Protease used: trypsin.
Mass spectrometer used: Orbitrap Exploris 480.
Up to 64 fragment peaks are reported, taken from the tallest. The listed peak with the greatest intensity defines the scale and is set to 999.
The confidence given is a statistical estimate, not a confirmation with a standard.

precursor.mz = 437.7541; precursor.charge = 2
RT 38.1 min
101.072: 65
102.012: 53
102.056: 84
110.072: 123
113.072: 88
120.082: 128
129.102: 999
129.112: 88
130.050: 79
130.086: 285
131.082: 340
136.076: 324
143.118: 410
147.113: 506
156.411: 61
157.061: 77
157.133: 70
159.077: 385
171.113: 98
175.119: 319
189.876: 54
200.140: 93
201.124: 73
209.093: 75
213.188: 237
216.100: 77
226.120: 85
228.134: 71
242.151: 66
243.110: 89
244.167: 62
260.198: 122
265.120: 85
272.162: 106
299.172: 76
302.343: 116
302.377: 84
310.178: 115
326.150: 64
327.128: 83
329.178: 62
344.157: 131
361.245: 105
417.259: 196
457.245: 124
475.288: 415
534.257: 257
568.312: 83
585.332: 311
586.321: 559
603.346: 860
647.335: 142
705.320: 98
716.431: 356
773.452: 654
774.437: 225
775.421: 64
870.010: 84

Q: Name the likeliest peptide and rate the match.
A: TGIQNTLK (near certain)

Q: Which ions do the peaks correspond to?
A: 129.102 is y1-H2O | 603.346 is y5 | 773.452 is y7 | 586.321 is y5-NH3 | 147.113 is y1 | 475.288 is y4 | 143.118 is int(GI-CO) | 159.077 is b2 | 716.431 is y6 | 131.082 is a2 | 585.332 is y5-H2O | 130.086 is y1-NH3 | 344.157 is int(QNT) | 457.245 is int(IQNT) | 260.198 is y2 | 272.162 is b3 | 361.245 is y3 | 171.113 is int(GI) | 243.110 is int(QN) | 216.100 is int(NT) | 299.172 is int(GIQ) | 242.151 is int(IQ) | 101.072 is imm(Q) | 244.167 is a3

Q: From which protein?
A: Pentamidine resistance factor, mitochondrial (PNT1, P38969), residues 119 to 126.

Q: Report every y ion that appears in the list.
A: y1, y2, y3, y4, y5, y6 and y7.